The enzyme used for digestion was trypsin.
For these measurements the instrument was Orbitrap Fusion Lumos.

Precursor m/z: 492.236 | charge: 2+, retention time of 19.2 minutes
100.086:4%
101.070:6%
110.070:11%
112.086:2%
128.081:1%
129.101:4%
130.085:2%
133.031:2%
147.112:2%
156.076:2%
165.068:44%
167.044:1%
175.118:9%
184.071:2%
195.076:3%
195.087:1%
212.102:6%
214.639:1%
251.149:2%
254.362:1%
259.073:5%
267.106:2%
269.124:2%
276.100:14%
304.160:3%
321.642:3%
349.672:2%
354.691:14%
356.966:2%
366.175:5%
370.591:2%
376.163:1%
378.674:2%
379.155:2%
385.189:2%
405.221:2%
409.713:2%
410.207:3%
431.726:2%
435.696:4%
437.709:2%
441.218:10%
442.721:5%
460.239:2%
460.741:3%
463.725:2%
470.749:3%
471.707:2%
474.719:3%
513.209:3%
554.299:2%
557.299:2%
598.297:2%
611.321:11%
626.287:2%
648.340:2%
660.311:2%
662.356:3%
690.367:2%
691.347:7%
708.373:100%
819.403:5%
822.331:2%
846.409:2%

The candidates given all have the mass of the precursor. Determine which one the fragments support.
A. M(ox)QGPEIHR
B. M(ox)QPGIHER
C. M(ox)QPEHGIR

Answer B: M(ox)QPGIHER. Count of matched b and y ions: 5 for A, 8 for B and 5 for C.

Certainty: confident, 99%
Explained peaks: y1 (175.12) | y2 (304.16) | y3 (441.22) | y4 (554.30) | y5 (611.32) | y6 (708.37) | y6++ (354.69) | b2 (276.10) | y6-H2O (690.37) | y6-NH3 (691.35) | y7-NH3 (819.40) | y7-H2O++ (409.71) | y7-NH3++ (410.21) | b2-CH4SO (212.10) | b2-NH3 (259.07) | b4-CH4SO (366.18) | precursor-CH4SO++ (460.24) | int. IH (251.15) | int. HE (267.11) | int. PGIH (405.22) | immonium Q (101.07) | immonium H (110.07) | immonium R-NH3 (112.09)